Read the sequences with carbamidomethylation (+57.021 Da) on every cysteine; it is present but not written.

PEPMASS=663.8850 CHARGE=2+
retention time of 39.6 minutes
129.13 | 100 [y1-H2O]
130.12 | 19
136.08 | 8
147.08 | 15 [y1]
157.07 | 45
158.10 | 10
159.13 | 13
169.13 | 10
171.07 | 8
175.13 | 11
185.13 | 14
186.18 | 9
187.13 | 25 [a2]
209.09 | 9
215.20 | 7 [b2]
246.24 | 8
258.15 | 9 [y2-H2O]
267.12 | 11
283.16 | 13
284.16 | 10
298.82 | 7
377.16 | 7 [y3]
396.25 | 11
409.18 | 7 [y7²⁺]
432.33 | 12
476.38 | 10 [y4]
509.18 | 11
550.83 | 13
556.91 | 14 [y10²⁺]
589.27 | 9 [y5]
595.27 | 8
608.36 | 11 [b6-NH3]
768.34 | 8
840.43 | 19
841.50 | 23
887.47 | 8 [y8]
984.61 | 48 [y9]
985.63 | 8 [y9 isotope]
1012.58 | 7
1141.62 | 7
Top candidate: DVKPANILVTEK 99%
PTMs: none | Elemental formula: C59H103N15O19 | Monoisotopic mass: 1325.7555 Da | Error: -0.0 ppm | Share of listed intensity explained: 46% | Bond coverage: 8 of 11 | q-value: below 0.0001 | Neutral mass: 1325.755 Da | Residues the ladder does not order: D1-V2, N6-I7, T10-E11

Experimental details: Sample source (organism): Mycolicibacterium smegmatis. Sample conditions: material: whole cells; medium: Middlebrook 7H9; time: mid-exponential phase (OD600 0.8); genotype: wild type. Protease: trypsin. Data were collected on Orbitrap Fusion. Fragments were measured at unit resolution, so match them within 0.5 m/z.